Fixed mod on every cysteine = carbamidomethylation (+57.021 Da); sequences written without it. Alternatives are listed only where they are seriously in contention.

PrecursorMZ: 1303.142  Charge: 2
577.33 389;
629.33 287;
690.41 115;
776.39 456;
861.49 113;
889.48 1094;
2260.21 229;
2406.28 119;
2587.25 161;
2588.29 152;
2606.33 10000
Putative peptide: NIFFSPFSVSM[+15.9949]ALSELSLGAGGETK 0.60 / something unlisted 0.40
Observed mass: 2604.269 Da
Identified fragments: none made

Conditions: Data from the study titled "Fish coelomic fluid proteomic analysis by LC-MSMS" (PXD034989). Proteolysis: trypsin. MS/MS acquired on timsTOF Pro.